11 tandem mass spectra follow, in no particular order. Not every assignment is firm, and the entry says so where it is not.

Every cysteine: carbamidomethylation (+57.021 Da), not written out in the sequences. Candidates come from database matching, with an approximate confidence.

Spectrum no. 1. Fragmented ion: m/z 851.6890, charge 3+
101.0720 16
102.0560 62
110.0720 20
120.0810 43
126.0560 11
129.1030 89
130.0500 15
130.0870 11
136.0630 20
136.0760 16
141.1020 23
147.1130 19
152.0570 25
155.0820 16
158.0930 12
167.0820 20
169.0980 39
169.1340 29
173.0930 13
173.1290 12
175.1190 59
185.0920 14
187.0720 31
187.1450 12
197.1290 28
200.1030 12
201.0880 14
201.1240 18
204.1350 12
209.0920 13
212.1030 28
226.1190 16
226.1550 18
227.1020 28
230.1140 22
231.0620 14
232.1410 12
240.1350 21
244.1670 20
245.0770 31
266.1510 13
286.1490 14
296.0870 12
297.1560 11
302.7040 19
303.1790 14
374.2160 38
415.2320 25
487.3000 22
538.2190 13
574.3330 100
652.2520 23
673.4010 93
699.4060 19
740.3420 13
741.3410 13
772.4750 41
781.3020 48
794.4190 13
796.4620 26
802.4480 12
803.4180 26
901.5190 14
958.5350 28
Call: [Gln->pyro-Glu]-QIES[Phospho]DNELEDDDEGEVVSLAQR (firm)
Modifications: cyclisation to pyroglutamate on the N-terminus and phosphorylation on S4
Molecular formula: C100H158N27O49P
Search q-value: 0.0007
Organism: Neurospora crassa
Fragment assignments: 101.0720: imm Q, 102.0560: imm E, 158.0930: y1-NH3, 175.1190: y1, 197.1290: a2, 286.1490: y2-NH3, 303.1790: y2, 374.2160: y3, 487.3000: y4, 538.2190: b5-H3PO4, 574.3330: y5, 673.4010: y6, 772.4750: y7, 781.3020: b7-H3PO4, 901.5190: y8, 958.5350: y9

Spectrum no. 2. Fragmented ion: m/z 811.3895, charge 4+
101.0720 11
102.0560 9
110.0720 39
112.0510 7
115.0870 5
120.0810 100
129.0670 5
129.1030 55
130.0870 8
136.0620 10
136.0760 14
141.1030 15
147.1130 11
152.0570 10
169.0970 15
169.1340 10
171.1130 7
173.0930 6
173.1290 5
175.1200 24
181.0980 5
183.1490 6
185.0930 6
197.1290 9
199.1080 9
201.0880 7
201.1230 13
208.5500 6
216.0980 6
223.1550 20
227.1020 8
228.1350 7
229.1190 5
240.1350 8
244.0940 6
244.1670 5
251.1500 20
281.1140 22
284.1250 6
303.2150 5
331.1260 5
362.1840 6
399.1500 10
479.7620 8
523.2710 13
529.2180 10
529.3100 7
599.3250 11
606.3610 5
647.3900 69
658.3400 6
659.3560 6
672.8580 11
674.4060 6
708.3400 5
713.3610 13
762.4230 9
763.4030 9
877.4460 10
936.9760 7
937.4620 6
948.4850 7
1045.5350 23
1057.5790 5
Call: HIELLSQHVAS[Phospho]FPTSGADLNPADDPYVLR (fair) / HIELLS[Phospho]QHVASFPTSGADLNPADDPYVLR (speculative)
The fragments leave the site open.
Organism: Neurospora crassa
Fragment assignments under the best match: 101.0720: imm Q, 102.0560: imm E, 110.0720: imm H, 120.0810: imm F, 129.0670: GA internal, 136.0760: imm Y, 141.1030: PA-CO internal, 169.0970: PA internal, 171.1130: VA internal, 173.1290: LS-CO internal, 175.1200: y1, 181.0980: PT-H2O internal, 199.1080: PT internal, 201.1230: LS internal, 216.0980: SQ internal, 223.1550: a2, 228.1350: LN internal, 229.1190: DL internal, 244.0940: GAD internal, 251.1500: b2, 284.1250: PAD internal, 331.1260: SGAD internal, 362.1840: b3-H2O, 399.1500: PADD internal, 479.7620: b8++, 523.2710: y9++, 599.3250: b11-H3PO4++, 606.3610: b5, 647.3900: y5, 672.8580: b12-H3PO4++, 762.4230: y6, 877.4460: y7, 936.9760: b18-H3PO4++, 948.4850: y8, 1045.5350: y9, 1057.5790: b9

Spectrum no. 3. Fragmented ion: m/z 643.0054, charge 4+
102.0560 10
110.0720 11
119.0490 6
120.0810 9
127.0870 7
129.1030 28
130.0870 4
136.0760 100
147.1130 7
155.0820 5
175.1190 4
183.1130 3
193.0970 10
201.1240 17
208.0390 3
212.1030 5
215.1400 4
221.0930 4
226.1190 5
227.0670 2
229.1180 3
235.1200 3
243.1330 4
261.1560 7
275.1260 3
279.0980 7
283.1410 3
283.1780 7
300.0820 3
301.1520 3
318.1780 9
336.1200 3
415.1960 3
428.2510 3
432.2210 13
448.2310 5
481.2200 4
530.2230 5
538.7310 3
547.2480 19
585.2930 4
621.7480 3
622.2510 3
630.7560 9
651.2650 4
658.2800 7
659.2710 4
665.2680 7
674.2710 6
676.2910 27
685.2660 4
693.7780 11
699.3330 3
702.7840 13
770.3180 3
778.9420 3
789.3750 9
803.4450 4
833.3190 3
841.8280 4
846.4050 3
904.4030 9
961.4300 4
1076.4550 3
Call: GPGVHHNFDDS[Phospho]DSGYDLEDNGNK (good) / GPGVHHNFDDSDS[Phospho]GYDLEDNGNK (speculative)
The fragments leave the site open.
Modifications: phosphorylation on S11
Molecular formula: C103H146N31O45P
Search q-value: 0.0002
Organism: Neurospora crassa
Fragment assignments under the best match: 102.0560: imm E, 110.0720: imm H, 120.0810: imm F, 127.0870: a2, 129.1030: y1-H2O, 130.0870: y1-NH3, 136.0760: imm Y, 147.1130: y1, 155.0820: b2, 193.0970: GY-CO internal, 201.1240: DL-CO internal, 212.1030: b3, 215.1400: LE-CO internal, 221.0930: GY internal, 229.1180: DL internal, 243.1330: LE internal, 261.1560: y2, 275.1260: HH internal, 279.0980: YD internal, 301.1520: y3-NH3, 318.1780: y3, 336.1200: GYD internal, 415.1960: y4-NH3, 432.2210: y4, 448.2310: b5, 481.2200: b9++, 530.2230: y5-NH3, 538.7310: b10++, 547.2480: y5, 585.2930: b6, 630.7560: b12-H3PO4++, 658.2800: y6-H2O, 659.2710: y6-NH3, 674.2710: b13-H3PO4++, 676.2910: y6, 699.3330: b7, 702.7840: b14-H3PO4++, 789.3750: y7, 841.8280: b16-H3PO4++, 846.4050: b8, 904.4030: y8, 961.4300: b9, 1076.4550: b10

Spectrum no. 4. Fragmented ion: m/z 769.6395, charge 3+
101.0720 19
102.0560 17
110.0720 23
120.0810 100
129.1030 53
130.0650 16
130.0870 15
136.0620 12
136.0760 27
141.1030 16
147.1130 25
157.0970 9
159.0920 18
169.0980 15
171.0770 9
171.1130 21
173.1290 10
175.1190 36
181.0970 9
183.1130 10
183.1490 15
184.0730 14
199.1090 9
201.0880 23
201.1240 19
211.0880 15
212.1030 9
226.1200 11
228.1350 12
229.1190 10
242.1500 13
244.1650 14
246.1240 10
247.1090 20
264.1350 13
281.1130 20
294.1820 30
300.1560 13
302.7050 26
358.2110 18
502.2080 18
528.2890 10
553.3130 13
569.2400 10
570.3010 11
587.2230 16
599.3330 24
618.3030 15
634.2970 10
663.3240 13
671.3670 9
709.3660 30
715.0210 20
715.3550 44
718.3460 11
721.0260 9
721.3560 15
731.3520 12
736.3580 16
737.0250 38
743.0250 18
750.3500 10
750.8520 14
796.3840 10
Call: QYS[Phospho]WGVAEVENEEHCDFK (tentative) / QY[Phospho]SWGVAEVENEEHCDFK (speculative)
The fragments leave the site open.
Fragment assignments under the best match: 101.0720: a1, 102.0560: imm E, 110.0720: imm H, 120.0810: imm F, 129.1030: y1-H2O, 130.0870: y1-NH3, 136.0760: imm Y, 147.1130: y1, 159.0920: imm W, 228.1350: GVA internal, 264.1350: a2, 294.1820: y2, 300.1560: VAE internal, 569.2400: y4

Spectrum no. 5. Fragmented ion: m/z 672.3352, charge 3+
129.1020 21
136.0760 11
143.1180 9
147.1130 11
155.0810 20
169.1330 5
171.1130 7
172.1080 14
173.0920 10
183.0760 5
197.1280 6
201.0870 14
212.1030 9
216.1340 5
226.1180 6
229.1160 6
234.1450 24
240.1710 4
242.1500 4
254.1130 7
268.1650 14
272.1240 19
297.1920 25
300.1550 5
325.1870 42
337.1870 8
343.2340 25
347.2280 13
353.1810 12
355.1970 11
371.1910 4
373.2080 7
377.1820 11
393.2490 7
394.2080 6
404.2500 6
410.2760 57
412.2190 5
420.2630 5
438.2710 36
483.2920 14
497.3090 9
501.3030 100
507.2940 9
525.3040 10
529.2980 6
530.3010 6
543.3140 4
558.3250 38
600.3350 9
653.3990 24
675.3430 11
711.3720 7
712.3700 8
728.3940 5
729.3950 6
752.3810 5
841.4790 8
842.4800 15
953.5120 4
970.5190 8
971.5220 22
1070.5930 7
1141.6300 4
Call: GYYKPGPPASHDDQTLLR (tentative)
Fragment assignments: 136.0760: imm Y, 373.2080: y6++, 675.3430: y12++, 728.3940: y6-NH3, 752.3810: y14++

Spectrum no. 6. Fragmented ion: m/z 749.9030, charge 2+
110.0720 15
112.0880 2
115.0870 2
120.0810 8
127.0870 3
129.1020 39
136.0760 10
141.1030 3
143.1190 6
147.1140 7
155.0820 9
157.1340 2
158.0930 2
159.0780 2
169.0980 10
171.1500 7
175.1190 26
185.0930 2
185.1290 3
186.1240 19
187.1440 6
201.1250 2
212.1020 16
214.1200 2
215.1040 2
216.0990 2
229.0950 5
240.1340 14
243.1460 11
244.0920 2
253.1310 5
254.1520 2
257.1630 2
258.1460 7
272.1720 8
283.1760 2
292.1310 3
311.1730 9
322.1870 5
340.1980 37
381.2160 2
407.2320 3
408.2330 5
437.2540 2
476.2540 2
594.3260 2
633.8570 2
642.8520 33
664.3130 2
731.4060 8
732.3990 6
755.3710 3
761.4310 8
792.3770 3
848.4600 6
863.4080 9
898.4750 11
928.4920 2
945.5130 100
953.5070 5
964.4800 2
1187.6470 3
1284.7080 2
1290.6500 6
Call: VDPGGKPSPTLQFR (firm)
Modifications: none
Molecular formula: C67H107N19O20
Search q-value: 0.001
Organism: Neurospora crassa
Fragment assignments: 112.0880: imm R-NH3, 120.0810: imm F, 158.0930: y1-NH3, 175.1190: y1, 212.1020: PGG internal, 215.1040: b2, 243.1460: GGK internal, 283.1760: GKP internal, 322.1870: y2, 340.1980: PGGK internal, 594.3260: y11++, 633.8570: y12-H2O++, 642.8520: y12++, 761.4310: y6, 848.4600: y7, 928.4920: y8-NH3, 945.5130: y8, 1187.6470: y11, 1284.7080: y12

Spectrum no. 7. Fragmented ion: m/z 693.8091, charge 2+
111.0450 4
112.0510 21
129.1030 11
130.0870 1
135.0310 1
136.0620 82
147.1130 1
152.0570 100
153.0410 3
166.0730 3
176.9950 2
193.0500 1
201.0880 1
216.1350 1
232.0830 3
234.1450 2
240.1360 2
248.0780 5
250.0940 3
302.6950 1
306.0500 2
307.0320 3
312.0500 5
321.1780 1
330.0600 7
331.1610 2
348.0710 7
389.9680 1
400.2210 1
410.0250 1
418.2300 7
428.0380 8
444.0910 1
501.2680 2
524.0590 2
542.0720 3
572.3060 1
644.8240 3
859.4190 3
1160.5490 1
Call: KSDVSEAAT[Phospho]PSSK (good)
Modifications: phosphorylation on T9
Molecular formula: C53H92N15O26P
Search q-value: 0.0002
Organism: Neurospora crassa
Fragment assignments: 129.1030: y1-H2O, 130.0870: y1-NH3, 147.1130: y1, 216.1350: b2, 234.1450: y2, 321.1780: y3, 331.1610: b3, 400.2210: y4-H2O, 418.2300: y4, 501.2680: y5-H3PO4, 572.3060: y6-H3PO4, 644.8240: precursor-H3PO4++, 859.4190: y9-H3PO4, 1160.5490: y12-H3PO4

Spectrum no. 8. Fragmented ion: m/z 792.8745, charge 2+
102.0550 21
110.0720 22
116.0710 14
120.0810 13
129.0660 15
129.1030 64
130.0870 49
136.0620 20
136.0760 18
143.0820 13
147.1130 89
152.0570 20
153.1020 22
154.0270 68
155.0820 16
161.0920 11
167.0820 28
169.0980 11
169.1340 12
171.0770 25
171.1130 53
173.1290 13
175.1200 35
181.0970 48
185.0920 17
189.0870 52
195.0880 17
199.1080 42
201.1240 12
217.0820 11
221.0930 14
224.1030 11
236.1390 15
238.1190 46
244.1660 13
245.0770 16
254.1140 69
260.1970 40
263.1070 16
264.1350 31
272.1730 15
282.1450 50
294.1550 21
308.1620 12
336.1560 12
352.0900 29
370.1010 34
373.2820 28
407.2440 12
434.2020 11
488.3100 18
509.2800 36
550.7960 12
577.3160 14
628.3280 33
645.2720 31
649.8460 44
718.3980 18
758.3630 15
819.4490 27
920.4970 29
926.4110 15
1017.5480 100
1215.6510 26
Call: STT[Phospho]PTPTTTEDLLK (firm)
Modifications: phosphorylation on T3
Molecular formula: C64H110N15O29P
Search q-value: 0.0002
Organism: Neurospora crassa
Fragment assignments: 102.0550: imm E, 129.1030: y1-H2O, 130.0870: y1-NH3, 147.1130: y1, 161.0920: a2, 171.0770: b2-H2O, 189.0870: b2, 260.1970: y2, 352.0900: b3-H2O, 370.1010: b3, 373.2820: y3, 488.3100: y4, 509.2800: y9++, 550.7960: y10-H2O++, 645.2720: PTTTED internal, 649.8460: y12-H3PO4++, 718.3980: y6, 819.4490: y7, 920.4970: y8, 1017.5480: y9, 1215.6510: y11

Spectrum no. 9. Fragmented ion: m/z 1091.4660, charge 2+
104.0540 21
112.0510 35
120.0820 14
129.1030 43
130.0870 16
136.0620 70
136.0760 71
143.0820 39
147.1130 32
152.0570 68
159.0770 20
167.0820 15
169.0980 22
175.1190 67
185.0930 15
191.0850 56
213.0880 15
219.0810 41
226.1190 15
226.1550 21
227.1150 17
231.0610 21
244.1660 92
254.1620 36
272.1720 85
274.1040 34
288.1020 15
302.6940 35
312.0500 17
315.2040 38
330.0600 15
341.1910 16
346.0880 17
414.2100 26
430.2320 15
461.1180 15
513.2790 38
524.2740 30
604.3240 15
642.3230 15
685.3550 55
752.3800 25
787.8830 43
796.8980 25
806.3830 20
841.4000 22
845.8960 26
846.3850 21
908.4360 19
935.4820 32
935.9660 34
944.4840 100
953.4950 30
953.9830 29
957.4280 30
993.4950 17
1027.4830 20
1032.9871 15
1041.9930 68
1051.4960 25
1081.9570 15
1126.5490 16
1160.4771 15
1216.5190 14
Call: SMSADPPTIDEVSS[Phospho]PSADAPK (tentative) / SMSADPPTIDEVS[Phospho]SPSADAPK (speculative)
The fragments leave the site open.
Organism: Neurospora crassa
Fragment assignments under the best match: 104.0540: imm M, 129.1030: y1-H2O, 130.0870: y1-NH3, 147.1130: y1, 191.0850: a2, 219.0810: b2, 226.1550: y2-H2O, 244.1660: y2, 274.1040: SAD internal, 288.1020: b3-H2O, 315.2040: y3, 430.2320: y4, 524.2740: PPTID internal, 685.3550: y7, 796.8980: y16-H3PO4++

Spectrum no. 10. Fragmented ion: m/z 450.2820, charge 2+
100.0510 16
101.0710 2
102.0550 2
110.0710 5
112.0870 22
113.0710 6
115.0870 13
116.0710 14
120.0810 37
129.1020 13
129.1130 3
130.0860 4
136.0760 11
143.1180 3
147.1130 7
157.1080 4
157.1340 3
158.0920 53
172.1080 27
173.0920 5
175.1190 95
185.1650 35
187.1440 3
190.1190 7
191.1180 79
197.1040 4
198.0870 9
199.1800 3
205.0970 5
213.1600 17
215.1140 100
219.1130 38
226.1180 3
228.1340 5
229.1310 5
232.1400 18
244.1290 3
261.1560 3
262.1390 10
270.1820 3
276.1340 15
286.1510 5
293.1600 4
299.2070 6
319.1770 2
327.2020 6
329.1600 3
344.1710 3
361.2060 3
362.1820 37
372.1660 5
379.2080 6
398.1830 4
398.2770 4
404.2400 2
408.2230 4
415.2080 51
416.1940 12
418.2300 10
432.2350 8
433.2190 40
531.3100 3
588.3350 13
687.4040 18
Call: VLVGLGVDK (good)
Modifications: none
Molecular formula: C41H74N10O12
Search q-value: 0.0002
Organism: Neurospora crassa
Fragment assignments: 129.1020: y1-H2O, 130.0860: y1-NH3, 147.1130: y1, 185.1650: a2, 213.1600: b2, 244.1290: y2-H2O, 262.1390: y2, 361.2060: y3, 418.2300: y4, 531.3100: y5, 588.3350: y6, 687.4040: y7

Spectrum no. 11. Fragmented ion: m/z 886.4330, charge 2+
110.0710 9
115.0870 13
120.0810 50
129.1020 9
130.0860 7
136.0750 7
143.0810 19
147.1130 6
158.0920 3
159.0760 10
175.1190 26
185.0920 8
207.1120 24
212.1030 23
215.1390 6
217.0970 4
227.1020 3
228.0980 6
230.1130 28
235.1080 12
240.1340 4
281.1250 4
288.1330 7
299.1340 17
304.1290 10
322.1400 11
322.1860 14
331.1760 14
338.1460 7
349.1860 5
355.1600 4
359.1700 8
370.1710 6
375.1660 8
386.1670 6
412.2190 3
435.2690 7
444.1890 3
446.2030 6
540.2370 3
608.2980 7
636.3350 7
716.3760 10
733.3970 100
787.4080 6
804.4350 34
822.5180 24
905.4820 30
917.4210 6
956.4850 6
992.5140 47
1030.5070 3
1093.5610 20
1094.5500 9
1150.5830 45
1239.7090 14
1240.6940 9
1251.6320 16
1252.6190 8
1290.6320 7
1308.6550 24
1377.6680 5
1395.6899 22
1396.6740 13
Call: AASFSGTGTSTAPSNIFR (firm)
Modifications: none
Molecular formula: C76H118N22O27
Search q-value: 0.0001
Organism: Neurospora crassa
Fragment assignments: 115.0870: a2, 120.0810: imm F, 143.0810: b2, 158.0920: y1-NH3, 159.0760: AS internal, 175.1190: y1, 185.0920: PS internal, 207.1120: SF-CO internal, 212.1030: b3-H2O, 217.0970: SF-H2O internal, 230.1130: b3, 235.1080: SF internal, 281.1250: PSN-H2O internal, 299.1340: PSN internal, 304.1290: SFS-H2O internal, 322.1400: SFS internal, 322.1860: y2, 359.1700: b4-H2O, 370.1710: APSN internal, 412.2190: PSNI internal, 435.2690: y3, 446.2030: b5-H2O, 716.3760: y6-NH3, 733.3970: y6, 787.4080: y7-NH3, 804.4350: y7, 905.4820: y8, 992.5140: y9, 1093.5610: y10, 1150.5830: y11, 1251.6320: y12, 1290.6320: y13-H2O, 1308.6550: y13, 1377.6680: y14-H2O, 1395.6899: y14

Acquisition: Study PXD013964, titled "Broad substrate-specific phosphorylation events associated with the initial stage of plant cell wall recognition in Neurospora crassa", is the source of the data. The sample originates from Neurospora crassa. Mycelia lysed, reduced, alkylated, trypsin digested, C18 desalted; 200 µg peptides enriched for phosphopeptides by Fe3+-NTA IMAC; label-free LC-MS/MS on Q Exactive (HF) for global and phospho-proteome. The protease used was trypsin.